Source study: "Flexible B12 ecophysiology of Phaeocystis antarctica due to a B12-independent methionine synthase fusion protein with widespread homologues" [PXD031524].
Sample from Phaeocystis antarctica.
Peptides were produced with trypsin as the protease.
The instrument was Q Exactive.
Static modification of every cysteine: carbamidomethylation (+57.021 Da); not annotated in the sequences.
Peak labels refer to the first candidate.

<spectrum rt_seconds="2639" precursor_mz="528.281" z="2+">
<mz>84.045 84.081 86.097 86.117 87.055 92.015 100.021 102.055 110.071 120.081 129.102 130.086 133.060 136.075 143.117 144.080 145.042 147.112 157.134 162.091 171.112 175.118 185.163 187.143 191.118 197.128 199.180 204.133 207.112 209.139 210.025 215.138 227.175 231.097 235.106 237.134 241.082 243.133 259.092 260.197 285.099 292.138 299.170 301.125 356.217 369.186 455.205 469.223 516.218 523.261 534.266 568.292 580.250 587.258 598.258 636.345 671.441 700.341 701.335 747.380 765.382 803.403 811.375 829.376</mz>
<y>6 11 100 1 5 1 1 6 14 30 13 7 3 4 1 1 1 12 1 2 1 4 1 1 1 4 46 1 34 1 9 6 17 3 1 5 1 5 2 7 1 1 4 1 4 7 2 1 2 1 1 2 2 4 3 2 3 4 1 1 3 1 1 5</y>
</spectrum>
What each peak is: 133.06 is y1, 369.19 is y3, 516.22 is y4, 587.26 is y5, 700.34 is y6, 829.38 is y7, 227.18 is b2, 356.22 is b3, 523.26 is y5-CH4SO, 636.35 is y6-CH4SO, 765.38 is y7-CH4SO, 811.38 is y7-H2O, 199.18 is a2, 209.14 is int. HV-CO, 215.14 is int. LE-CO, 237.13 is int. HV, 243.13 is int. LE, 285.10 is int. M(+15.99)H, 455.21 is int. AM(+15.99)HV, 469.22 is int. LAM(+15.99)H, 84.05 is imm E-H2O, 86.10 is imm L/I, 87.06 is imm N, 102.06 is imm E, 110.07 is imm H
Ranking:
1. LLELAM(+15.99)HVN 80%
2. another sequence or form 20%
Precursor neutral mass: 1054.547 Da